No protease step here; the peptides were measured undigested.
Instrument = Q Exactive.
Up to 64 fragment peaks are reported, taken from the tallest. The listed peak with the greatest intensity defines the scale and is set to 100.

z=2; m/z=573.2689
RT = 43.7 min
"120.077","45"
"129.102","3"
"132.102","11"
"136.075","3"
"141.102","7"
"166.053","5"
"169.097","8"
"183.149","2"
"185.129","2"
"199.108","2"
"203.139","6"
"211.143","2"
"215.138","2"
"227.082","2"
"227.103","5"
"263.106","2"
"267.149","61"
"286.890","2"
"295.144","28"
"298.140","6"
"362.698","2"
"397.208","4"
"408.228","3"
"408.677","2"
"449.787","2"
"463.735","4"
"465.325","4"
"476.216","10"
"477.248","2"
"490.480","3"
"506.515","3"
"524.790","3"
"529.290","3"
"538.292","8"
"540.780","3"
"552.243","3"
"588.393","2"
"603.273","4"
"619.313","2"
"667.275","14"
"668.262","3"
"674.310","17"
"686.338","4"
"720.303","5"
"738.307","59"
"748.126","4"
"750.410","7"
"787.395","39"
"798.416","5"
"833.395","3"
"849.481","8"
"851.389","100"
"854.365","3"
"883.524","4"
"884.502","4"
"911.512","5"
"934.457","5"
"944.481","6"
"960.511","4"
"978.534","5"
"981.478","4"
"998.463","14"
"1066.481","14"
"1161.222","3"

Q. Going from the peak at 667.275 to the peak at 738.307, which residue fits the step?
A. Gap 71.032: alanine (A), residue mass 71.037.

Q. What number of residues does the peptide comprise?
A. 9 residues long.

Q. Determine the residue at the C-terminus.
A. M, that is, methionine.

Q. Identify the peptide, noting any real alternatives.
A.
#1 FFLADRTEM[Oxidation] (0.99)

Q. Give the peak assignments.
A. y1 166.053, y4 552.243, y5 667.275, y6 738.307, y7 851.389, y8 998.463, b2 295.144, b3 408.228, y5-CH4SO 603.273, y6-CH4SO 674.310, y6-H2O 720.303, y7-CH4SO 787.395, y8-CH4SO 934.457, a2 267.149, int(LA) 185.129

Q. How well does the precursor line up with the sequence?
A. With a calculated m/z of 573.2684, the error comes to +0.8 ppm.